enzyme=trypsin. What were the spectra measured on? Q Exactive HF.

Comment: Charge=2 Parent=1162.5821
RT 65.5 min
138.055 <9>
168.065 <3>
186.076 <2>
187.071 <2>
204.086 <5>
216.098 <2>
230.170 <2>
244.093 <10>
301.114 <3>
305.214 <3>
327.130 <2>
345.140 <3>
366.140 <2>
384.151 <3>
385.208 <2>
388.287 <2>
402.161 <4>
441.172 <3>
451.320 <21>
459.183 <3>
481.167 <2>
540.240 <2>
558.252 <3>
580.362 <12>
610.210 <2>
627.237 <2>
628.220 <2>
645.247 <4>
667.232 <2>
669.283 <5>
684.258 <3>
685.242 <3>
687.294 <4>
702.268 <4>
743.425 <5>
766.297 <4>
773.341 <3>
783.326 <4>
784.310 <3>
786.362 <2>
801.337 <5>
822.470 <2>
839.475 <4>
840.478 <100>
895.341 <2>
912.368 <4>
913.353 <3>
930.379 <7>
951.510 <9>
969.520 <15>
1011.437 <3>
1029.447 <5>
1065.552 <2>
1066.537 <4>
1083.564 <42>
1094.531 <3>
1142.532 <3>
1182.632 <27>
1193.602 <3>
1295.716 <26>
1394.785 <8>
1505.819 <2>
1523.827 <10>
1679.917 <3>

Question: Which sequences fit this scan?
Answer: NETGGGEGVEVLVNEPYEK[TMTpro]
Confidence in the match: 99%
Not ruled out: none

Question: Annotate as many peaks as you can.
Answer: 187.071 (int(GE)), 216.098 (a2), 244.093 (b2), 301.114 (int(GGGE)), 305.214 (tag ion), 327.130 (b3-18), 345.140 (b3), 384.151 (b4-18), 385.208 (int(GVEV)), 402.161 (b4), 441.172 (b5-18), 451.320 (y1), 459.183 (b5), 580.362 (y2), 627.237 (b7-18), 628.220 (b7-17), 645.247 (b7), 684.258 (b8-18), 685.242 (b8-17), 702.268 (b8), 743.425 (y3), 773.341 (a9), 783.326 (b9-18), 784.310 (b9-17), 801.337 (b9), 822.470 (y4-18), 840.478 (y4), 912.368 (b10-18), 913.353 (b10-17), 930.379 (b10), 951.510 (y5-18), 969.520 (y5), 1011.437 (b11-18), 1029.447 (b11), 1065.552 (y6-18), 1066.537 (y6-17), 1083.564 (y6), 1142.532 (b12), 1182.632 (y7), 1295.716 (y8), 1394.785 (y9), 1505.819 (y10-18), 1523.827 (y10), 1679.917 (y12)

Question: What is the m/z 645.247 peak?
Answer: It is b7 at m/z 645.247: the first 7 residues (NETGGGE), charge 1+.